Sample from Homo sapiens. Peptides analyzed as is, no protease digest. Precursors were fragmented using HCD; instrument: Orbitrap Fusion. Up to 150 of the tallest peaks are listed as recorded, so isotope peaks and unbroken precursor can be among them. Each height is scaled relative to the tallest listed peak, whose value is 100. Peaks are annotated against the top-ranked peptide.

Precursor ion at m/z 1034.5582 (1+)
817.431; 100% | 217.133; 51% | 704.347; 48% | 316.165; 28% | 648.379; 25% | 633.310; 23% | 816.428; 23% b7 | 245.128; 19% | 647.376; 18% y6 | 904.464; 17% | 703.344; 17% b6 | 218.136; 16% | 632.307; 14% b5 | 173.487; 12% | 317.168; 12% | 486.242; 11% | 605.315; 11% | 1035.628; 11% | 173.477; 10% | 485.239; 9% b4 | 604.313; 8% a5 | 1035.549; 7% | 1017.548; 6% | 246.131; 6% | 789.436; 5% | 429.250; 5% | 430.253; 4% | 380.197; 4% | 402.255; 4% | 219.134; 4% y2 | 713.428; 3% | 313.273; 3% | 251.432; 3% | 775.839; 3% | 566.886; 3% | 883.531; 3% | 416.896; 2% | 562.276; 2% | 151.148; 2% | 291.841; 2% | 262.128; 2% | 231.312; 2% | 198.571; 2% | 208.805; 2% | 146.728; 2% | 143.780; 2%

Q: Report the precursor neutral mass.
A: 1033.551 Da, which is the difference m/z − 1.00728 multiplied by 1.

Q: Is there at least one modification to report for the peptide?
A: Yes. Modification entry: cyclisation to pyroglutamate on the N-terminus.

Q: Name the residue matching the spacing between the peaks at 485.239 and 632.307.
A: The match is phenylalanine (F): gap 147.068, residue mass 147.068.

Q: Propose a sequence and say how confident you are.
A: [Gln->pyro-Glu]-QLYPFAISL - very high, 99%

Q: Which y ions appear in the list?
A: y2 and y6.

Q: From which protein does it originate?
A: Cytoplasmic dynein 1 heavy chain 1 (DYNC1H1, Q14204), residues 773 to 781.

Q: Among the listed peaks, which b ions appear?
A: b4, b5, b6 and b7.